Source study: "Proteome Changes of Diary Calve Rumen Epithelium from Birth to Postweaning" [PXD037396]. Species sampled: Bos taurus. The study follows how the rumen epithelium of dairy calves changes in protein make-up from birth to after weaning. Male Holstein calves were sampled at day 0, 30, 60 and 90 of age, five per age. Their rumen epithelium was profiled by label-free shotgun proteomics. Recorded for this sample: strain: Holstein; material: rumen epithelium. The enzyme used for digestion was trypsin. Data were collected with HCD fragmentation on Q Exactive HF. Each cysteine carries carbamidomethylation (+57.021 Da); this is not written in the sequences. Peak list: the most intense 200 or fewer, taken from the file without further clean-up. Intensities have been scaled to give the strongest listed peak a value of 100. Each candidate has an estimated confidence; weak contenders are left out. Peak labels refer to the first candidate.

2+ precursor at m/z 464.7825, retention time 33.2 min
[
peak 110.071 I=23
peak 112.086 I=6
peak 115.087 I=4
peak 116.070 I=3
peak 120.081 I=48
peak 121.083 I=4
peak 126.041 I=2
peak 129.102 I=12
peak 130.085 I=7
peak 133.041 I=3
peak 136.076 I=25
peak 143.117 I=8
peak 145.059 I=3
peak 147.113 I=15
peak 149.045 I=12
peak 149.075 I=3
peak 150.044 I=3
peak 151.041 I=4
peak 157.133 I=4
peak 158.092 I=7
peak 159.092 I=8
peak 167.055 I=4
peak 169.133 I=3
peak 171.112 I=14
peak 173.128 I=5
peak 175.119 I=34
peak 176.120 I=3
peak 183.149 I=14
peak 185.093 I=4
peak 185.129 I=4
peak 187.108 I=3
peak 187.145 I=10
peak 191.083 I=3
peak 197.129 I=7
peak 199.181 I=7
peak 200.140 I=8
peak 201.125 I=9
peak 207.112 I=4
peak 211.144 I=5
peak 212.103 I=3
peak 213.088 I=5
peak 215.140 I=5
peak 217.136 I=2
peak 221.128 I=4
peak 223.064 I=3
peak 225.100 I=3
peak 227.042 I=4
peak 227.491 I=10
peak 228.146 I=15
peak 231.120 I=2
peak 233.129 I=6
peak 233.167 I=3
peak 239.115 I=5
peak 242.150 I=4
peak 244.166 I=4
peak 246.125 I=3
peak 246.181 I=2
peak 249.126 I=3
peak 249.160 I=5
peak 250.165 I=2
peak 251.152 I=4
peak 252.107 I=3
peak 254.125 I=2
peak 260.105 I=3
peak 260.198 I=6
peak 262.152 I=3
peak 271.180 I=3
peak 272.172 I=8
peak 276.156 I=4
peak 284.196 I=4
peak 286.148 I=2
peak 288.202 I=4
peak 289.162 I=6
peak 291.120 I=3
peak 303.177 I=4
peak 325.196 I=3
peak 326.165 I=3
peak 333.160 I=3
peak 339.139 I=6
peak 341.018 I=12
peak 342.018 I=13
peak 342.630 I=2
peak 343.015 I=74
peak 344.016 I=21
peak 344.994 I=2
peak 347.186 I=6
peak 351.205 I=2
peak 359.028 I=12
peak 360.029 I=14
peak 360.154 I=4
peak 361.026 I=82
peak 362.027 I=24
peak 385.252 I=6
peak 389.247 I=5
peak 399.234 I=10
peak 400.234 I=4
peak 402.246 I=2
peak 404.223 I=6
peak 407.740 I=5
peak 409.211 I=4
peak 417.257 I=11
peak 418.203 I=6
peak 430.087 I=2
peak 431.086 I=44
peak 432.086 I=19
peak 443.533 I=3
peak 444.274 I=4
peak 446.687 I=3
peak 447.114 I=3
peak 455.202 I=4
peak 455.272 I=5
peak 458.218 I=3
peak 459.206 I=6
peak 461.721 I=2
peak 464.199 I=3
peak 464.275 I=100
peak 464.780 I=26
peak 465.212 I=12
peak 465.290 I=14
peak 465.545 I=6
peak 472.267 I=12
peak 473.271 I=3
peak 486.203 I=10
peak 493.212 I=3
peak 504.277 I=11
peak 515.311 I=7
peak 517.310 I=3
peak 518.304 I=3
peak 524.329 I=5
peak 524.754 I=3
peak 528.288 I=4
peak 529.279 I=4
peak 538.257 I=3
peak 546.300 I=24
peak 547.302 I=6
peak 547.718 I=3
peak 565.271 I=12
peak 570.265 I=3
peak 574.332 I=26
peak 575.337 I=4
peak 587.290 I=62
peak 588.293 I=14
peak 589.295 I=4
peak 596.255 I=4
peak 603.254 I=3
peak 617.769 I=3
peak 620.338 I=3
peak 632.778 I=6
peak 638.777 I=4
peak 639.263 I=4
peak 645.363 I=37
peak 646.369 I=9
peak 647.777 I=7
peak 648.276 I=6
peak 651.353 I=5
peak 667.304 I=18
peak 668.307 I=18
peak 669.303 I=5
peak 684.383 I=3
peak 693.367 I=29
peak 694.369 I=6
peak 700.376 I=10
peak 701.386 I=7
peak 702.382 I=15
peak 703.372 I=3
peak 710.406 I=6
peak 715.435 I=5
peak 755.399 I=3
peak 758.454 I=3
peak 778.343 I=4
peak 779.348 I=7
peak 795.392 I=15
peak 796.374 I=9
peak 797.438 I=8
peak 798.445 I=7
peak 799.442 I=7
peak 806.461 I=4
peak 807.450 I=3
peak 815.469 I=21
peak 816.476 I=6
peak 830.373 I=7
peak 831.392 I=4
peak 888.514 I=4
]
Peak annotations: 175.119 [y1+ +R], 303.177 [y3+ +GA], 404.223 [y4+ +T], 517.310 [y5+ +L], 574.332 [y6+ +G], 645.363 [y7+ +A], 758.454 [y8+ +I], 815.469 [y9+ +G], 171.112 [b2+ +LG], 284.196 [b3+ +I], 158.092 [y1-NH3+], 228.146 [y2-H2O+], 286.148 [y3-NH3+], 399.234 [y9-H2O++], 143.117 [a2+], 464.780 [prec++], 112.086 [immonium R-NH3], 176.120 [y1+ isotope], 575.337 [y6+ isotope], 646.369 [y7+ isotope], 816.476 [y9+ isotope]
Leading candidate: LGIAGLTGAR (strong, 90%)
PTMs: none | Molecular formula: C40H73N13O12 | Calculated monoisotopic mass: 927.5502 Da | Precursor mass error: +0.3 ppm | Bond coverage: 8 of 9 | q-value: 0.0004 | Protein match: Collagen alpha-1(III) chain (COL3A1, P04258) | Observed mass: 927.550 Da | Cleavage: one end was not made by the enzyme